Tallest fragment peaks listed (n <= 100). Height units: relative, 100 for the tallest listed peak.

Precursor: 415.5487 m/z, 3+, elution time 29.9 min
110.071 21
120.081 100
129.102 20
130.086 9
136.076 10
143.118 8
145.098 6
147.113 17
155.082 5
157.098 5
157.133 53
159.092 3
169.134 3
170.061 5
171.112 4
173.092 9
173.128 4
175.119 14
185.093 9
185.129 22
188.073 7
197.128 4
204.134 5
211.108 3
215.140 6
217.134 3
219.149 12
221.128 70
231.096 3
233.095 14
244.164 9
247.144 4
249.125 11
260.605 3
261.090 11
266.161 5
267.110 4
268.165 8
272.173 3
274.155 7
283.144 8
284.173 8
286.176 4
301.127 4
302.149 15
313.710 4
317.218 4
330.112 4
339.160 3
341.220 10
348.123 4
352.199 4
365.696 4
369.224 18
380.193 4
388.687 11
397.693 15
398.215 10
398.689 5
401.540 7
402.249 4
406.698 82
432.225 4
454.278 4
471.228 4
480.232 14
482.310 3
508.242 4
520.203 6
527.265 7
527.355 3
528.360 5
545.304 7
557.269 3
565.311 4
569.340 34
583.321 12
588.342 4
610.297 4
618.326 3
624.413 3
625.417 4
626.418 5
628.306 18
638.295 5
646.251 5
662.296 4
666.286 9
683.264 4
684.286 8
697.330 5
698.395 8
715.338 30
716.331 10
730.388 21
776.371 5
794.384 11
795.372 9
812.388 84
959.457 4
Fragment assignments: 147.113: y1 | 284.173: y2 | 398.215: y3 | 628.306: y5 | 715.338: y6 | 812.388: y7 | 406.698: y7 2+ | 959.457: y8 | 480.232: y8 2+ | 185.129: b2 | 286.176: b3 | 129.102: y1-H2O | 130.086: y1-NH3 | 266.161: y2-H2O | 610.297: y5-H2O | 697.330: y6-H2O | 794.384: y7-H2O | 397.693: y7-H2O 2+ | 471.228: y8-H2O 2+ | 557.269: y10-H2O 2+ | 268.165: b3-H2O | 157.133: a2 | 145.098: internal-AT-CO | 155.082: internal-AT-H2O | 157.098: internal-PS-CO | 173.092: internal-AT | 185.093: internal-PS | 221.128: internal-TF-CO | 231.096: internal-TE | 249.125: internal-TF | 666.286: internal-PSTENH | 110.071: imm. H | 120.081: imm. F
Putative peptide: LATFPSTENHK
Conf.: high, 99%
Alternatives: n/a
Modifications: none
Chemical formula: C55H85N15O18
Calculated monoisotopic mass: 1243.6197 Da
Precursor mass error: +3.7 ppm
Bond coverage: 8 of 10
Measured neutral mass: 1243.624 Da
Stretches of unproven order: L1-A2, T7-E8

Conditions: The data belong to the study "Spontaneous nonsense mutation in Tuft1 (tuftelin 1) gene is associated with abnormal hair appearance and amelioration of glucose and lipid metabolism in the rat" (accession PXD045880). Source organism: Rattus norvegicus. Experimental condition: strain: BXH6 recombinant inbred; material: liver; genotype: wild type. The protease used was trypsin. The spectra come from Orbitrap Exploris 480, and fragmentation was by HCD.